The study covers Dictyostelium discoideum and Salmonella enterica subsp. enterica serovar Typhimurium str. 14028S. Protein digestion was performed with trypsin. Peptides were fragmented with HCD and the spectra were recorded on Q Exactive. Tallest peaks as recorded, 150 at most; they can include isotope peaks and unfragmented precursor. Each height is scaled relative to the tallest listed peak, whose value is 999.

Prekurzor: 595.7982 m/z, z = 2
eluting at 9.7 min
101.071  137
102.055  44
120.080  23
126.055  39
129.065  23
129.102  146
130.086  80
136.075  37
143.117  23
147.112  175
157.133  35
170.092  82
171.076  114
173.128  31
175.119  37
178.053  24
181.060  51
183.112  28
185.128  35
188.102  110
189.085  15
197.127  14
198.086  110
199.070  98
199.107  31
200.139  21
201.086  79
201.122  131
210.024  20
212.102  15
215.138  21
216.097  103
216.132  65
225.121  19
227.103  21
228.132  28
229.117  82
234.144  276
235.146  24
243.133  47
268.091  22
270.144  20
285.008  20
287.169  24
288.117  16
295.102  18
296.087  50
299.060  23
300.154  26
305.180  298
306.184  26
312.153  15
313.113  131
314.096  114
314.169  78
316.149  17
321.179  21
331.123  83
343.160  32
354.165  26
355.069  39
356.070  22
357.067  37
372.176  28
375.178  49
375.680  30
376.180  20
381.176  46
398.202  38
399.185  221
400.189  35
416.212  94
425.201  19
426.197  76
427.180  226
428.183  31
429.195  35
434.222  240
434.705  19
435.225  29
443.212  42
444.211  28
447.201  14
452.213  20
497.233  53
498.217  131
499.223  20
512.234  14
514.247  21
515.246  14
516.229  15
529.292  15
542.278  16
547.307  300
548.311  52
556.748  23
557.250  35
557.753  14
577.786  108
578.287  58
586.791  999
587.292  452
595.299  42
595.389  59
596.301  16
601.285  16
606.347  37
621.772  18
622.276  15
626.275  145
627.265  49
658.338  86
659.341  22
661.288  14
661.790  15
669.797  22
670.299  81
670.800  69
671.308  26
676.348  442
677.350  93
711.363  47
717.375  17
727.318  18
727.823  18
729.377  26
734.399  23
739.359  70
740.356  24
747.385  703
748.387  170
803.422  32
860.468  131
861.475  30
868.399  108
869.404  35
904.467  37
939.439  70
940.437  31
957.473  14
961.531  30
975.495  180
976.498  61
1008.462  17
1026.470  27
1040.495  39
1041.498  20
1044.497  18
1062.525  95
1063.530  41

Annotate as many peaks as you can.
y1 +K 147.112; y2 +S 234.144; y3 +A 305.180; y4 +E 434.222; y5 +I 547.307; y6 +E 676.348; y7 +A 747.385; y8 +L 860.468; y9 +D 975.495; y10 +S 1062.525; b2 +QS 216.097; b3 +D 331.123; y1-18 129.102; y1-17 130.086; y2-18 216.132; y3-18 287.169; y4-18 416.212; y5-18 529.292; y6-18 658.338; y7-18 729.377; b2-18 198.086; b2-17 199.070; b3-18 313.113; b3-17 314.096; b4-18 426.197; b4-17 427.180; b5-18 497.233; b5-17 498.217; b6-18 626.275; b6-17 627.265; b7-18 739.359; b8-18 868.399; b9-18 939.439; b10-18 1026.470; a1 101.071; a2 188.102; precursor-18(2+) 586.791; int LA-28 157.133; int LA 185.128; int AE 201.086; int DL-28 201.122; int EI-28 215.138; int EI-18 225.121; int DL 229.117; int EI 243.133; int EAS 288.117; int DLA 300.154; int LAE 314.169; int SDL 316.149; int EIE-18 354.165; int EIE 372.176; int DLAE 429.195; int AEIE 443.212; immonium E 102.055; y2+i 235.146; y3+i 306.184; b4-17+i 428.183; y4+i 435.225; b5-17+i 499.223; y5+i 548.311; precursor-18(2+)+i 587.292; y6-18+i 659.341; y6+i 677.350; b7-18+i 740.356; y7+i 748.387; y8+i 861.475; b8-18+i 869.404; b9-18+i 940.437; y9+i 976.498; y10+i 1063.530

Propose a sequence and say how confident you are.
1) QSDLAEIEASK (almost certain)

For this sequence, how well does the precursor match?
Error in ppm: -0.7 (calculated m/z 595.7986).